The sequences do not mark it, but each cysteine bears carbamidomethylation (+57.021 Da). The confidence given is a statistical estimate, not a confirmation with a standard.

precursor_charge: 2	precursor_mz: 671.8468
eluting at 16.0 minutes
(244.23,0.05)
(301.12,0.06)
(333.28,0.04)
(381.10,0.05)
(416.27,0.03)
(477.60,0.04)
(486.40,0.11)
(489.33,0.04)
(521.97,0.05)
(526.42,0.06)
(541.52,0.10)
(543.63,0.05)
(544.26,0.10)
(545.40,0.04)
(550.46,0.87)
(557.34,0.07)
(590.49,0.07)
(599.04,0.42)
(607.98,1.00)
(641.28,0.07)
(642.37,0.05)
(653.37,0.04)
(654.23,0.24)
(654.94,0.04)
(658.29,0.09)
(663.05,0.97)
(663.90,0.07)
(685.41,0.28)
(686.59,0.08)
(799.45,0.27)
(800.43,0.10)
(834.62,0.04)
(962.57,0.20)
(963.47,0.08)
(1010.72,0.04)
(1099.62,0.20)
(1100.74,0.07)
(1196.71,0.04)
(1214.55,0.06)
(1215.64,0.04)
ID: KDHYNPVRGEK
Probability: 99%
Elemental formula: C58H91N19O18
Monoisotopic mass: 1341.6789 Da
Precursor mass error: +0.1 ppm
Bonds covered: 7 of 10
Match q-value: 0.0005
Species: Thermaerobacillus caldiproteolyticus
Observed mass: 1341.679 Da
Fragment assignments: 244.23 = b2, 333.28 = y3, 381.10 = b3, 489.33 = y4, 541.52 = y9-H2O(2+), 544.26 = b4, 545.40 = b4 isotope, 550.46 = y9(2+), 599.04 = b10(2+) or y10-H2O(2+), 607.98 = y10(2+), 641.28 = b5-NH3, 658.29 = b5, 663.05 = precursor-H2O(2+), 685.41 = y6, 686.59 = y6 isotope, 799.45 = y7, 800.43 = y7 isotope, 962.57 = y8, 963.47 = y8 isotope, 1010.72 = b8, 1099.62 = y9, 1100.74 = y9 isotope, 1214.55 = y10, 1215.64 = y10 isotope

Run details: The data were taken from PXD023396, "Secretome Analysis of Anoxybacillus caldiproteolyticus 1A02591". The biological material was derived from Thermaerobacillus caldiproteolyticus. Experimental condition: strain: 1A02591; material: culture supernatant (secretome); medium: casein medium (0.3% casein, 0.2% yeast extract, artificial seawater, pH 7.5); time: 12 h growth at 55°C; extract: TCA/acetone precipitated proteins, trypsin digest; genome: JAEILW000000000. Digestion: trypsin. Tandem mass spectra were obtained on LTQ Orbitrap Elite by means of CID fragmentation. MS2 resolution: low (0.5 m/z tolerance).